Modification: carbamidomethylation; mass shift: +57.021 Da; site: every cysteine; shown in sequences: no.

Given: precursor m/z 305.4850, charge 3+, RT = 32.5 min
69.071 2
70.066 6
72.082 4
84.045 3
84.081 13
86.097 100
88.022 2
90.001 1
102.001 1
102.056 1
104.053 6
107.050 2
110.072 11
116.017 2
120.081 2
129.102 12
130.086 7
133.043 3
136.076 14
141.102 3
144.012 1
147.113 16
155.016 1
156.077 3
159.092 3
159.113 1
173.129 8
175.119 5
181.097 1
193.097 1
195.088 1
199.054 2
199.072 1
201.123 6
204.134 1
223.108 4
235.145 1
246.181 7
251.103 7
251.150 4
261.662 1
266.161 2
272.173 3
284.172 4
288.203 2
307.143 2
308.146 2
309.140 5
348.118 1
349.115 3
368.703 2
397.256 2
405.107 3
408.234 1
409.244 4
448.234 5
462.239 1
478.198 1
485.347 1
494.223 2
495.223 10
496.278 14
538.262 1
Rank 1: CEDILHK
Conf.: 95%
Other candidates: none
Mass error: +0.5 ppm
Share of listed intensity explained: 53%
Backbone bonds with an ion: 4 of 6
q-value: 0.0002
Source protein: Tyrosine-protein kinase BAZ1B (Baz1b, Q9Z277)
Protein positions: 1344-1350
Taxon: Mus musculus
Precursor neutral mass: 913.433 Da
Fragment ions: 86.10 is imm L/I, 147.11 is y1, 84.08 is imm K-NH3, 129.10 is y1-H2O, 110.07 is imm H, 130.09 is y1-NH3, 284.17 is y2, 251.15 is internal LH, 405.11 is b3, 84.05 is imm E-H2O, 133.04 is a1, 397.26 is y3, 266.16 is y2-H2O, 368.70 is y6-H2O++, 102.06 is imm E

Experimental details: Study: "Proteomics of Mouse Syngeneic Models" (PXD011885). The sample derives from Mus musculus. The sample: strain: 4T1; tumor type: breast cancer; extract: membrane-enriched fraction. Cleavage enzyme: trypsin. MS2 spectra: HCD, acquired on Q Exactive.